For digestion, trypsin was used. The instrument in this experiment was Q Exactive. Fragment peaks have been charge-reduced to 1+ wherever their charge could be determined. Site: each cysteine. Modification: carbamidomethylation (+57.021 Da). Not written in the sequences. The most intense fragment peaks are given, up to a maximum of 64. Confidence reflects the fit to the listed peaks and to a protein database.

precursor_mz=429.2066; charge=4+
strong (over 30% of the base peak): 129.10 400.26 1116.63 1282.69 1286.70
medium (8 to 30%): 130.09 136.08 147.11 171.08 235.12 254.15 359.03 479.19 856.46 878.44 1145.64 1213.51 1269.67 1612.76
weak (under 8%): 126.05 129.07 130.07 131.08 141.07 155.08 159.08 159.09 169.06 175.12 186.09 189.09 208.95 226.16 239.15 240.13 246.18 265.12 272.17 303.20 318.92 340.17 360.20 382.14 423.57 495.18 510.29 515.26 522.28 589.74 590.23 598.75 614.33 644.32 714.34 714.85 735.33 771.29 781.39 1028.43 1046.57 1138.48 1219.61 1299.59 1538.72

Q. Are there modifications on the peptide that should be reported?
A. No.

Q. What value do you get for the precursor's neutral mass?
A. 1712.797 Da; that is (m/z − 1.00728) times 4.

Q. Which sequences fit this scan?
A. TGQKEYEPHEDPGVK 99%

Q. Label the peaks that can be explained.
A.
129.10	y1-H2O
130.09	y1-NH3
131.08	a2
136.08	imm. Y
141.07	b2-H2O
147.11	y1
159.08	b2
246.18	y2
254.15	internal PGV
303.20	y3
382.14	internal HED
400.26	y4
479.19	internal PHED
644.32	y6
714.34	y12^2
781.39	y7
878.44	y8
1299.59	y11
1538.72	y13-NH3
1612.76	y14